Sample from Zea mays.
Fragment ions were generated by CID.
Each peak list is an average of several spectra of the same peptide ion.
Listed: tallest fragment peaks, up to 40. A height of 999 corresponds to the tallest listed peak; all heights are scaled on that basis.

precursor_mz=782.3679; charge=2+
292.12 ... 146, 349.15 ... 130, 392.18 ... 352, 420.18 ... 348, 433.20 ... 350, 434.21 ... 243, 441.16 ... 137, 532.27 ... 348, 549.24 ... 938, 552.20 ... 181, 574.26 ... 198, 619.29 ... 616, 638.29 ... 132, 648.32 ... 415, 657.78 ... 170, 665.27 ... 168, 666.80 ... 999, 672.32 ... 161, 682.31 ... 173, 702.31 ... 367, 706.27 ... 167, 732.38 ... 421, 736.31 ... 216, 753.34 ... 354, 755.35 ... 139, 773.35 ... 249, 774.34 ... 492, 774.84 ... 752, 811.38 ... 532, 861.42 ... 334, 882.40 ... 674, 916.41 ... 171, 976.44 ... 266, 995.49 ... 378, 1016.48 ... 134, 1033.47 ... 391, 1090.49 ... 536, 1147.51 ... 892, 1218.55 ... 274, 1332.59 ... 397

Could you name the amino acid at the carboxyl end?
Lysine, i.e. K.

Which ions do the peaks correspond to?
y4 at 434.21; y5 at 549.24; y6 at 648.32; y7 at 811.38; y8 at 882.40; y9 at 995.49; y11(2+) at 619.29; b4 at 441.16; b6 at 682.31; b7 at 753.34; b8 at 916.41; y8-NH3(2+) at 433.20; b5-NH3 at 552.20; b6-NH3 at 665.27; b7-NH3 at 736.31; prec-H2O(2+) at 773.35

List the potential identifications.
PNDNQLAYVN[+0.9840]GETK, 99%

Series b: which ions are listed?
b4, b6, b7 and b8.

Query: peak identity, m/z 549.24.
The peak at m/z 549.24 comes from y5, that is, the last 5 residues (NGETK), charge 1+.